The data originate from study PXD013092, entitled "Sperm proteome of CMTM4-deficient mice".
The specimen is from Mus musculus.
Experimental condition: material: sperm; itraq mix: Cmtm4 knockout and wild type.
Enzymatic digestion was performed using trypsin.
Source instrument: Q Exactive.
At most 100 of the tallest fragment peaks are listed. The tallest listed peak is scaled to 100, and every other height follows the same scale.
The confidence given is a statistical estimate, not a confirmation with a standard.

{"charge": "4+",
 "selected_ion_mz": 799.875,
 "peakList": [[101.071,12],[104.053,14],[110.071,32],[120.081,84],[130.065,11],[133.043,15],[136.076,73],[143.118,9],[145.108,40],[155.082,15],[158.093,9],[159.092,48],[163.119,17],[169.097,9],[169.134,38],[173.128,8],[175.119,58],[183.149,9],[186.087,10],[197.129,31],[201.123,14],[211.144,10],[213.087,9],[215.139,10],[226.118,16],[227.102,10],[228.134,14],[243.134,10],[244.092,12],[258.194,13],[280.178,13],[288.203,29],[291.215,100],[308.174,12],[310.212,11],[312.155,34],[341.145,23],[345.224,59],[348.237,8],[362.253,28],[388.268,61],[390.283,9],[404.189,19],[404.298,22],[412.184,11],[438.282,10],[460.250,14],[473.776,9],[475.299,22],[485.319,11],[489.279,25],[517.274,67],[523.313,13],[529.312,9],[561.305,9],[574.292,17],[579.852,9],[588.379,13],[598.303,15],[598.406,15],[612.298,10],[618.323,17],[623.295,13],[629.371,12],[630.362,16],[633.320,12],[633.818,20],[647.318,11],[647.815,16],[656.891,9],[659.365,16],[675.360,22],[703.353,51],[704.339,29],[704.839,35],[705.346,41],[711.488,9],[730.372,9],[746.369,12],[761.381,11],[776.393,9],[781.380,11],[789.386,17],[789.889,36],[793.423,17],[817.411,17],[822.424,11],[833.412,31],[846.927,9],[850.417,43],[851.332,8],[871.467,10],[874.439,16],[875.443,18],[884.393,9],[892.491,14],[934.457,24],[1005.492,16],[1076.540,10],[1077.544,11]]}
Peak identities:
* 104.053 = imm M
* 120.081 = imm F
* 133.043 = imm C(cam)
* 145.108 = cleaved tag
* 158.093 = y1-17
* 159.092 = imm W
* 175.119 = y1
* 226.118 = int. PGA
* 244.092 = int. GAD
* 312.155 = int. PVD
* 341.145 = int. DPGA
* 345.224 = y3
* 404.189 = b3
* 412.184 = int. PGADA
* 460.250 = y4
* 489.279 = a4
* 517.274 = b4
* 561.305 = y5
* 618.323 = y6
* 675.360 = a5
* 703.353 = b5
* 705.346 = y7
* 776.393 = y8
* 822.424 = a6
* 833.412 = y9
* 850.417 = b6
* 934.457 = y10
* 1005.492 = y11
* 1076.540 = y12
* 1077.544 = y12 iso1
Putative IDs: {"(itraq4)-DSGLWFPVDPGADASLC(cam)GMAATGASGTN(deam)AVR": "secure"}
Modified residues: an iTRAQ 4-plex tag on the N-terminus, carbamidomethylation on C17 and deamidation on N28
Formula: C133[13C]3H210N37[15N]O47S2
Theoretical neutral mass: 3195.4723 Da
Share of listed intensity explained: 41%
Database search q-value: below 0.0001
Protein: Probable D-lactate dehydrogenase, mitochondrial (Ldhd, Q7TNG8)
Protein's organism: Mus musculus
Measured neutral mass: 3195.471 Da